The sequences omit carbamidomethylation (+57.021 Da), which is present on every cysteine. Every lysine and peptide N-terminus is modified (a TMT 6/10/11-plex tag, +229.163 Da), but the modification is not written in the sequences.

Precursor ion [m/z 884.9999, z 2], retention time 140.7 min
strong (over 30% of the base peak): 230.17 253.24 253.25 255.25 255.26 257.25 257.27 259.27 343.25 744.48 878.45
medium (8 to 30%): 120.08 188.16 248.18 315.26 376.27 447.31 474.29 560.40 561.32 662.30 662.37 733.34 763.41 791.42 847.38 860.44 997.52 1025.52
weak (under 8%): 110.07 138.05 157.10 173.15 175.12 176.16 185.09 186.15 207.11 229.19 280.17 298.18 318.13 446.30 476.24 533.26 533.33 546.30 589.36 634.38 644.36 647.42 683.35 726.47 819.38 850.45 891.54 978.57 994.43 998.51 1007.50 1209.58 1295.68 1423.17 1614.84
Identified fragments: 376.27: y1, 447.31: y2, 560.40: y3, 647.42: y4, 744.48: y5, 891.54: y6, 978.57: y7, 343.25: b1, 474.29: b2, 561.32: b3, 662.37: b4, 791.42: b5, 878.45: b6, 1025.52: b7, 726.47: y5-H2O, 644.36: b4-H2O, 860.44: b6-H2O, 1007.50: b7-H2O, 315.26: a1, 446.30: a2, 533.33: a3, 634.38: a4, 850.45: a6, 997.52: a7, 280.17: int(PSL-H2O), 298.18: int(PSL), 318.13: int(STE), 120.08: immonium F, 230.17: whole tag
Candidates:
#1 LMSTESFPSLAK, probability 0.99
Cleavages seen: 11 of 11
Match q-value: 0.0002
Protein match: Small ribosomal subunit protein mS39 (MGAL_10B016684, A0A8B6H645)

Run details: In terms of species, the sample is from Mytilus galloprovincialis. Sample details: material: oocytes; multiplexed conditions: seawater control, DMSO 1.5 M, ethylene glycol 1.5 M, each cryoprotectant with flash freezing or monitored slow freezing; fraction: 7. enzyme=trypsin. Instrument of acquisition: LTQ Orbitrap Elite.